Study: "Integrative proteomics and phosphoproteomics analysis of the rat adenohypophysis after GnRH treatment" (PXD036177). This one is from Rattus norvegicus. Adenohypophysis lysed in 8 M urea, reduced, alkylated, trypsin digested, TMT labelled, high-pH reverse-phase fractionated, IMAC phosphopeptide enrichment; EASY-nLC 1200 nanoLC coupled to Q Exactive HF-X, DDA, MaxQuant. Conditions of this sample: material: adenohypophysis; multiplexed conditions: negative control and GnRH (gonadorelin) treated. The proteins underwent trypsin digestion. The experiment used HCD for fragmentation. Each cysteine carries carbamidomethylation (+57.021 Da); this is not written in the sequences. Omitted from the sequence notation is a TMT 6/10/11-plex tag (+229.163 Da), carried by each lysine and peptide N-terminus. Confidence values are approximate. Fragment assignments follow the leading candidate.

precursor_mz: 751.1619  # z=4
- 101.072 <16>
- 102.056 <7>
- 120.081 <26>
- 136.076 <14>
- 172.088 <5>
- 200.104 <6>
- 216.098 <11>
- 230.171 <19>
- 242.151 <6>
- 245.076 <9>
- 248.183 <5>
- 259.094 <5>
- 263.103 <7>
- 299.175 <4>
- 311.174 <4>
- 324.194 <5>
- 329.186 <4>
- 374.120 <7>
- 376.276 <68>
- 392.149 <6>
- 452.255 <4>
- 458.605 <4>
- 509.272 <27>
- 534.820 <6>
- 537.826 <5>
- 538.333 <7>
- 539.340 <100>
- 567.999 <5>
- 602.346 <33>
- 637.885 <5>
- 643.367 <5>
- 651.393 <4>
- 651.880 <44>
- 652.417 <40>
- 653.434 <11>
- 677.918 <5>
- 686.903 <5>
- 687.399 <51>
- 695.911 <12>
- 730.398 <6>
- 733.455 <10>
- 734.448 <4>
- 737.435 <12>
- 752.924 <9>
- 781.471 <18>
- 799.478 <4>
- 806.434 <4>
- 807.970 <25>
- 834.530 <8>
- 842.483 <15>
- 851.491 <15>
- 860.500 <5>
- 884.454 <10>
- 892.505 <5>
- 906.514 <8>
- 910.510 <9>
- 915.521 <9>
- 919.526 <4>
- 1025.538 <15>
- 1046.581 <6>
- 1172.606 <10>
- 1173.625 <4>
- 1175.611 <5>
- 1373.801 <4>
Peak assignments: y1 (376.276); y2 (539.340); y3 (652.417); y4 (781.471); y5 (910.510); y6 (1025.538); y7 (1172.606); b5^2 (537.826); b6^2 (602.346); b7^2 (651.880); b8 (1373.801); b8^2 (687.399); b10^2 (807.970); b11^2 (851.491); b12^2 (915.521); b14^2 (1046.581); b16^2 (1175.611); y5-H2O (892.505); b7-NH3^2 (643.367); b11-H2O^2 (842.483); b12-H2O^2 (906.514); internal AQ (200.104); internal SQ (216.098); internal QL (242.151); internal DE (245.076); internal EE (259.094); internal FD (263.103); internal VAQ (299.175); internal QLS-H2O (311.174); internal QLS (329.186); internal DEE (374.120); internal FDE (392.149); immonium Q (101.072); immonium E (102.056); immonium F (120.081); immonium Y (136.076); cleaved tag (230.171)
ID: KEVMQEVAQLSQFDEELYK [secure]
PTMs: only the fixed ones
Monoisotopic mass: 3000.6087 Da
Mass error: +3.3 ppm
Share of listed intensity explained: 77%
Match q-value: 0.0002
Source protein: Serine--tRNA ligase, cytoplasmic (Sars1, Q6P799)
Residues: 231-249
Precursor neutral mass: 3000.618 Da